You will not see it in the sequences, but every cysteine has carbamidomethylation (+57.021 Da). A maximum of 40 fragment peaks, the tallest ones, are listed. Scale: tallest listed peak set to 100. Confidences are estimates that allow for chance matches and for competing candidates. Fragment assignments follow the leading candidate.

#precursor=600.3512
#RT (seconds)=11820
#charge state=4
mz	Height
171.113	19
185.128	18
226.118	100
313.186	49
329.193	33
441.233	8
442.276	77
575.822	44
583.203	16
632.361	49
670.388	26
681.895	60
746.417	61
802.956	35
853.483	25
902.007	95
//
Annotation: y16^2 (902.007), y4 (442.276), y13^2 (746.417), y12^2 (681.895), y11^2 (632.361), b3 (313.186), y10^2 (575.822), y14^2 (802.956), y3 (329.193), y6 (670.388), y15^2 (853.483), internal LG (171.113), b2 (185.128), internal PTLE (441.233)
Candidate peptides:
* LAQLGIPTLEVISQHKLDLPGR, 0.65
* LAQLGIPTLEVISQHKLDIPGR, 0.30
Precursor neutral mass: 2397.376 Da

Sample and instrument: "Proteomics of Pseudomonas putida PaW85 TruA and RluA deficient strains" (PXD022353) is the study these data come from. Sampled organism(s): Pseudomonas putida KT2440. The sample: strain: PaW85 (KT2440 isogenic); material: whole cells; genotype: wild type; medium: M9 glucose + casamino acids; time: mid-log phase. Protease used: trypsin. Which instrument? LTQ Orbitrap XL.